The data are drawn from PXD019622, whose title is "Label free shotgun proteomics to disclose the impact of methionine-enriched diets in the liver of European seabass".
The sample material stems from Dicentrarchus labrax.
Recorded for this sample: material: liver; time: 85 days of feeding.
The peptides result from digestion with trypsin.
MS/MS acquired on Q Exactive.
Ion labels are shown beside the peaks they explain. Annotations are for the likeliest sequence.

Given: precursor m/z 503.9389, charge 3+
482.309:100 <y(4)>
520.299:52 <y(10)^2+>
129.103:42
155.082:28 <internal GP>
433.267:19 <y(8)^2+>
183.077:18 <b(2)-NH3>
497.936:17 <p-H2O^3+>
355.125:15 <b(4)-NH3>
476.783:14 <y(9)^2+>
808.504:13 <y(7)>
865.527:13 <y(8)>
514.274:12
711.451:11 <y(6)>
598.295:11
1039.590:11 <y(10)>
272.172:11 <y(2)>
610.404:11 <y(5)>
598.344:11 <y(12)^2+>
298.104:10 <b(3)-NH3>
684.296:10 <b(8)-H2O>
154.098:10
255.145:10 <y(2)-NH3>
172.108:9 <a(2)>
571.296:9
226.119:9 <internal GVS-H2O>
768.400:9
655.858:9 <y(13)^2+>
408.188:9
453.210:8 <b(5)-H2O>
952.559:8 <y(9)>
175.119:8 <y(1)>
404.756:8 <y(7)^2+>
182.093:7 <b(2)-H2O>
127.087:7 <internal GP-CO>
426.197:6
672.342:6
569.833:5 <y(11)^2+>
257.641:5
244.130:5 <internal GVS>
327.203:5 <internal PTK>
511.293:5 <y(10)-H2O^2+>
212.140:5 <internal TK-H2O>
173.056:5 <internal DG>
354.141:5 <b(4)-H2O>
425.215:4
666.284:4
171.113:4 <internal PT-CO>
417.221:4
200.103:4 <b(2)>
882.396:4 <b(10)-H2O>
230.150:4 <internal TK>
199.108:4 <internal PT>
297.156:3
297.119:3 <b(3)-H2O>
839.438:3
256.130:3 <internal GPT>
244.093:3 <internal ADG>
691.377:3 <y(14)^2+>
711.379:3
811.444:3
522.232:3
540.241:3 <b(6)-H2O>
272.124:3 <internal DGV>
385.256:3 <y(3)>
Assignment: QADGVSSGPTKPLPR
Match probability: 99%
Elemental formula: C64H108N20O22
Calculated monoisotopic mass: 1508.7947 Da
Backbone bonds with an ion: 14 of 14
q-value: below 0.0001
From protein: Sarcosine dehydrogenase, mitochondrial (sardh, A0A8C4NZ72)
Species: Dicentrarchus labrax
Neutral mass: 1508.795 Da